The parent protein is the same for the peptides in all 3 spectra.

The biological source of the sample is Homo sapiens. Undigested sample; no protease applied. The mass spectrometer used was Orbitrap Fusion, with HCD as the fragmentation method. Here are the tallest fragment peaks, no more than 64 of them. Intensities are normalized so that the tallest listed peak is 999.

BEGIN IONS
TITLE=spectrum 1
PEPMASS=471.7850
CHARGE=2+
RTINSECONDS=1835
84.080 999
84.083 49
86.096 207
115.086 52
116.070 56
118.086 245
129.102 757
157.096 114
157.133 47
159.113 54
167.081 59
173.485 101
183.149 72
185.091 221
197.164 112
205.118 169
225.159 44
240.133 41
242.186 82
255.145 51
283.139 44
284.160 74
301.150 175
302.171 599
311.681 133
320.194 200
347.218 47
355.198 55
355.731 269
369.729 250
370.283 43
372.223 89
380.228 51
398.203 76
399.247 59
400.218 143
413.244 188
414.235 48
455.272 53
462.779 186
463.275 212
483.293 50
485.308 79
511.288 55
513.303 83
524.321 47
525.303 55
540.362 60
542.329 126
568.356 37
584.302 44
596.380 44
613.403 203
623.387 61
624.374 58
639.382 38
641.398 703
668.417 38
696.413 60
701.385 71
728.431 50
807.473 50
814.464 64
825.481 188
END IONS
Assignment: KIKGDVPSV (secure, 99%)
Peak identities: 84.080: imm K-NH3, 86.096: imm L/I, 118.086: y1, 157.096: internal-PS-CO, 167.081: internal-PS-H2O, 185.091: internal-PS, 205.118: y2, 225.159: b2-NH3, 242.186: b2, 284.160: y3-H2O, 301.150: internal-KGD, 302.171: y3, 369.729: b7++, 370.283: b3, 400.218: internal-KGDV, 413.244: b8++, 414.235: internal-IKGD, 462.779: precursor-H2O++, 463.275: precursor-NH3++, 524.321: b5-H2O, 525.303: b5-NH3, 542.329: b5, 613.403: a6, 623.387: b6-H2O, 624.374: b6-NH3, 641.398: b6, 701.385: y7, 807.473: b8-H2O, 814.464: y8, 825.481: b8

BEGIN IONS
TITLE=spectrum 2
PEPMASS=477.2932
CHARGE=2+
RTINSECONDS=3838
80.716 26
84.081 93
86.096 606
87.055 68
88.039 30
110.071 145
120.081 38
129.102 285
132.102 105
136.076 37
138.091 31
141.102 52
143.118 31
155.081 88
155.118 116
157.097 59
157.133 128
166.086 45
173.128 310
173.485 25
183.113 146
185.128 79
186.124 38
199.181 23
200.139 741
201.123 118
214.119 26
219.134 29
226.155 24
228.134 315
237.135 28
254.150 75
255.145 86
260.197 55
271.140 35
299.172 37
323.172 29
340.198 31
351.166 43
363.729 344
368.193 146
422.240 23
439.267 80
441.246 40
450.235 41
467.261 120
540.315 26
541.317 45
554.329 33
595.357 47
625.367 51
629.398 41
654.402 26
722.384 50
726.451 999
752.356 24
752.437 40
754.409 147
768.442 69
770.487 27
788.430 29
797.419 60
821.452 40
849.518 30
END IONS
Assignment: NLPGVNVKL (secure, 98%)
Peak identities: 84.081: imm K-NH3, 86.096: imm L/I, 87.055: a1, 129.102: internal-GV-CO, 132.102: y1, 155.081: internal-PG, 157.097: internal-GV, 186.124: internal-VN-CO, 200.139: a2, 214.119: internal-VN, 228.134: b2, 254.150: internal-PGV, 260.197: y2, 271.140: internal-GVN, 363.729: y7++, 368.193: internal-PGVN, 467.261: internal-PGVNV, 595.357: internal-PGVNVK, 629.398: y6, 726.451: y7

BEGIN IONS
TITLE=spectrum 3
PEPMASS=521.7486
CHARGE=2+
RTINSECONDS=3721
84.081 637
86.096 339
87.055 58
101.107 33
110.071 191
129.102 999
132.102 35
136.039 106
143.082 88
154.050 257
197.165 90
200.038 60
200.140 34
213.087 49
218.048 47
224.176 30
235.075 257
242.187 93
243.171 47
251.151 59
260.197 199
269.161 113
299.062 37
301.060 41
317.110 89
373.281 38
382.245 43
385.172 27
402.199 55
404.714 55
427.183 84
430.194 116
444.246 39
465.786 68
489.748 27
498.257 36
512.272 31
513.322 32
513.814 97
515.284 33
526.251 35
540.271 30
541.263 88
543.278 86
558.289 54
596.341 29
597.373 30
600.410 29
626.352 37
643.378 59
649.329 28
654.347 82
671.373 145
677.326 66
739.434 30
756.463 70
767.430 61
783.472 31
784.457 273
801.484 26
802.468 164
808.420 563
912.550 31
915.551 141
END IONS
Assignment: SM[+15.9949]PDVDLHL (secure, 99%)
Peak identities: 86.096: imm L/I, 110.071: imm H, 132.102: y1, 235.075: b2, 251.151: y2-H2O, 269.161: y2, 382.245: y3, 404.714: y7++, 427.183: internal-PDVD, 489.748: precursor-CH4SO++, 540.271: internal-PDVDL, 596.341: y5, 677.326: internal-PDVDLH, 808.420: y7
Likely also present: KLSDNILKL (2+, m/z 522.33): 242.187: b2, 260.197: y2, 373.281: y3, 444.246: b4, 558.289: b5, 600.410: y5, 671.373: b6, 784.457: b7, 802.468: y7, 912.550: b8, 915.551: y8

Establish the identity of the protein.
Neuroblast differentiation-associated protein AHNAK (AHNAK, Q09666).